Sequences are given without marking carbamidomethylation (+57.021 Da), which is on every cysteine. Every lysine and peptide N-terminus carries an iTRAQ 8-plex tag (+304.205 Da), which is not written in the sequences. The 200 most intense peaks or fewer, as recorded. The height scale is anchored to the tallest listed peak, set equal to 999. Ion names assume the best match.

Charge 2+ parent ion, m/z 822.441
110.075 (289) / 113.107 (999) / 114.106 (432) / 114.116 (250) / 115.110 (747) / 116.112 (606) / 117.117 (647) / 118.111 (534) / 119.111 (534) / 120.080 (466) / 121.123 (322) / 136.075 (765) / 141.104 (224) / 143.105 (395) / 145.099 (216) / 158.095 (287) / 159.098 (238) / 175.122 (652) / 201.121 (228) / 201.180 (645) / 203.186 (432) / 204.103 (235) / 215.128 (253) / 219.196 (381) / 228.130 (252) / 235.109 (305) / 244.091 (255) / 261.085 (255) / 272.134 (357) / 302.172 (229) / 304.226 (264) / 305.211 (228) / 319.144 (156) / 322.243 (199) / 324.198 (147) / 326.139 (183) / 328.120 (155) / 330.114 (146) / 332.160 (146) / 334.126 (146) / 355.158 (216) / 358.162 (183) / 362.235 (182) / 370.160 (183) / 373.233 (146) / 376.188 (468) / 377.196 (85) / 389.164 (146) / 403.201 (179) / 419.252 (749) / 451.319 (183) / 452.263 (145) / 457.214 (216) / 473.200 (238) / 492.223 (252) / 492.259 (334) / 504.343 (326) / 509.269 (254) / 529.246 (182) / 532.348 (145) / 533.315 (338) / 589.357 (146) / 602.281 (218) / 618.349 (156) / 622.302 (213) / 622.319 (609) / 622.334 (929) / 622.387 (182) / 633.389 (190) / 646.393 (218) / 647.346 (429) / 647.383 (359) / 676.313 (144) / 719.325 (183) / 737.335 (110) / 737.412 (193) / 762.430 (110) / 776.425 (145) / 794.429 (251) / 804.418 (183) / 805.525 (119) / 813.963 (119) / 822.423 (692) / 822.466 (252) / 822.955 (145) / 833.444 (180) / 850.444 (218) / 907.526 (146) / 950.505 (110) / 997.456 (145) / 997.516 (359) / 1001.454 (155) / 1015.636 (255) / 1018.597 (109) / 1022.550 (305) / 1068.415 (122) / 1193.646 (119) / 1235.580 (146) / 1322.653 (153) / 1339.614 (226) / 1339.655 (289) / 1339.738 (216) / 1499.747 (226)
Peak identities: tag reporter at 113.107 | y5 at 622.334 | imm(Y) at 136.075 | b1 at 419.252 | tag reporter at 115.110 | y1 at 175.122 | tag reporter at 117.117 | tag reporter at 116.112 | tag reporter at 118.111 | tag reporter at 119.111 | LDF internal at 376.188 | tag reporter at 114.106 | y8 at 997.516 | y2-NH3 at 272.134 | a2 at 504.343 | tag reporter at 121.123 | b6 at 1022.550 | y1-NH3 at 158.095 | y4-NH3 at 492.223 | b4 at 794.429 | tag reporter at 114.116 | y7 at 850.444 | b5 at 907.526 | b4-H2O at 776.425 | b2 at 532.348
Suggested sequence: NLDFLDLGYNR [confident, 99%]
PTMs: only the fixed ones
Molecular formula: C67[13C]7H114N19[15N]O22
Calculated mass: 1642.8622 Da
Intensity explained: 39%
Cleavages seen: 7 of 10
Protein match: Leucine-rich repeat transmembrane neuronal protein 4 (Lrrtm4, B4F7C5)
Residues: 182-192
Taxon: Rattus norvegicus
Measured neutral mass: 1642.867 Da
Order not shown by the fragments: L7-N10

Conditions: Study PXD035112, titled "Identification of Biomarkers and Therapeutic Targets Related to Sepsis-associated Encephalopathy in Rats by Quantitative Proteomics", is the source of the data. Sample source (organism): Rattus norvegicus. Recorded for this sample: strain: Sprague-Dawley; material: whole brain tissue; time: 24 h after surgery; mixed groups: cecal ligation and puncture sepsis and sham surgery. The digesting enzyme was trypsin. Source instrument: TripleTOF 5600.